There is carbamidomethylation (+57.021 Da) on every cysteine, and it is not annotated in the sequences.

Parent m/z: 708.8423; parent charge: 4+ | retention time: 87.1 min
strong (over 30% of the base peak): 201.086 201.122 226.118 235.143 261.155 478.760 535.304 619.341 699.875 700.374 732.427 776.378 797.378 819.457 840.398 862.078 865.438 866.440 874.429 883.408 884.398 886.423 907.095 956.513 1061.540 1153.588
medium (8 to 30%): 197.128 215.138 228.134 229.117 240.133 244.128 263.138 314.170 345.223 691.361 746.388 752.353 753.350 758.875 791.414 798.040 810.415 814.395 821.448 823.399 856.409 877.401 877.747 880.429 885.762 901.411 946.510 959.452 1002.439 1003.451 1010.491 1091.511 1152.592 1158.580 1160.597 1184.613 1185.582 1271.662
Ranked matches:
* LAEQ(deam)GM(ox)ADRVVEACTDLHSIGSTLNK	0.65
* LAEQGM(ox)ADRVVEACTDLHSIGSTLNK isolated at M+1	0.20
Deamidation and a 13C precursor both add about 1 Da.
Ions assigned, taking the likeliest candidate:
y(2)-NH3: 244.128
y(2): 261.155
b(3): 314.170
y(9)++: 478.760
y(10)++: 535.304
y(6): 619.341
y(7): 732.427
y(14)++: 758.875
y(22)+++: 797.378
y(15)-H2O++: 814.395
y(8): 819.457
y(15)++: 823.399
y(23)+++: 840.398
y(24)+++: 883.408
y(25)+++: 907.095
y(9): 956.513
y(11): 1184.613

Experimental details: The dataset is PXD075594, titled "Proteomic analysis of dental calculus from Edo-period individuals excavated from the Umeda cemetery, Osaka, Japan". Sample details: organism: Homo sapiens; material: dental calculus (archaeological). Protease: trypsin. Data were collected with HCD fragmentation on Q Exactive Plus.